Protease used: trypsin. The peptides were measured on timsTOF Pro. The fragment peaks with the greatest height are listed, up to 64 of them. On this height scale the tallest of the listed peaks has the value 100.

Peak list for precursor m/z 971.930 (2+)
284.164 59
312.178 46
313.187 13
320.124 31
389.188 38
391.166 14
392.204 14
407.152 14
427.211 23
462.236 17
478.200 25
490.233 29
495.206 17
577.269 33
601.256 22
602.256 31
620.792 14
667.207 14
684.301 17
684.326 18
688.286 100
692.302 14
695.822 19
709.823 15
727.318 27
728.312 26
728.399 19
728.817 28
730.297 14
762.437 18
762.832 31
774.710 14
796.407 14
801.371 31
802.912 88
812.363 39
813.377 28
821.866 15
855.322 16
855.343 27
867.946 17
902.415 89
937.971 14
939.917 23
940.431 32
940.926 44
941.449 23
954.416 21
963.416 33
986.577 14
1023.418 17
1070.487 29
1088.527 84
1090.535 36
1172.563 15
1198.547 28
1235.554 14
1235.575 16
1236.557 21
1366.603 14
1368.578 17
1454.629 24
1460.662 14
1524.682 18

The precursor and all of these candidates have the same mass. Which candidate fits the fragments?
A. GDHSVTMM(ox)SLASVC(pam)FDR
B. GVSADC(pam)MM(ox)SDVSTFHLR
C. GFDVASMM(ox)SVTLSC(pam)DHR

GFDVASMM(ox)SVTLSC(pam)DHR, choice C. Series b and y, matched ions: 1 for A, 0 for B and 17 for C.

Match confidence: high, 95%
Peaks accounted for: 312.178 [y2], 320.124 [b3], 389.188 [internal-VASM], 427.211 [y3], 462.236 [a5], 490.233 [b5], 577.269 [b6], 601.256 [y4], 688.286 [y5], 727.318 [y12(2+)], 762.832 [y13(2+)], 801.371 [y6], 812.363 [y14(2+)], 855.343 [b8], 902.415 [y7], 963.416 [p-17(2+)], 1023.418 [b10-18], 1070.487 [y9-18], 1088.527 [y9], 1235.554 [y10], 1236.557 [y10+i], 1366.603 [y11], 1460.662 [y13-64], 1524.682 [y13]